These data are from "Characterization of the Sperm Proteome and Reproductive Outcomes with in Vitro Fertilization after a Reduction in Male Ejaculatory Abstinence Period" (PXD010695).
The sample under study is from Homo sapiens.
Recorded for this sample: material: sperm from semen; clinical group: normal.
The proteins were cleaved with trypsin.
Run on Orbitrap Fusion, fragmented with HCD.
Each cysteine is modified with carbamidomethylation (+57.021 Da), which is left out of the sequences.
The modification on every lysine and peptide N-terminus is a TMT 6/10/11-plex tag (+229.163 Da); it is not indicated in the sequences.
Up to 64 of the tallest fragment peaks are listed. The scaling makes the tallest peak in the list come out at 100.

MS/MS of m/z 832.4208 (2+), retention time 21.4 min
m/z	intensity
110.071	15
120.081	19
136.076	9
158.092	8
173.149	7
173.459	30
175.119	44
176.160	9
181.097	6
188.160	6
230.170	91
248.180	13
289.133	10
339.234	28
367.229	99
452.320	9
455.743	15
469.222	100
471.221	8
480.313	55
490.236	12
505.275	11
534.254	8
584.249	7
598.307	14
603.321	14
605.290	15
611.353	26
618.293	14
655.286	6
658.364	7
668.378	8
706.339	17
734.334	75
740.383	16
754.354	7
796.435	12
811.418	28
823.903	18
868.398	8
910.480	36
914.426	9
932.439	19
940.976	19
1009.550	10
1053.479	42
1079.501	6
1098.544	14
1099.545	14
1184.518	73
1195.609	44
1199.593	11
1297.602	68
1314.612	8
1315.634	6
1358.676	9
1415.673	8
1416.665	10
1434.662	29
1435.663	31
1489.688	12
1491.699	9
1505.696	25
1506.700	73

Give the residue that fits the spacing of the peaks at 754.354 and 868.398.
Difference 114.044, in line with asparagine (N) (residue mass 114.043).

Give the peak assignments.
y1 +R at 175.119, y3 +YM at 469.222, y4 +D at 584.249, y5 +A at 655.286, y6 +V at 754.354, y7 +N at 868.398, y9 +GQ at 1053.479, y10 +M at 1184.518, y11 +I at 1297.602, b1 +H at 367.229, b2 +I at 480.313, b3 +M at 611.353, b4 +G at 668.378, b5 +Q at 796.435, b6 +N at 910.480, b6(2+) at 455.743, b7 +V at 1009.550, b7(2+) at 505.275, b9 +AD at 1195.609, b9(2+) at 598.307, b10 +Y at 1358.676, y1-NH3 at 158.092, y2-NH3 at 289.133, a1 at 339.234, a2 at 452.320, parent-NH3(2+) at 823.903, immonium H at 110.071, immonium Y at 136.076, cleaved tag at 230.170

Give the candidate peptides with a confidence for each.
HIMGQNVADYMR
Estimated confidence: probable
Likely also present: GSCAEPTFTDTGMVAHINNSR [z=3] - y4 at 490.236, b3 at 534.254, y5 at 603.321, b4 at 605.290, b5 at 734.334, y6 at 740.383, y7 at 811.418, b7 at 932.439, b8 at 1079.501, y10 at 1098.544, y11 at 1199.593, y13 at 1415.673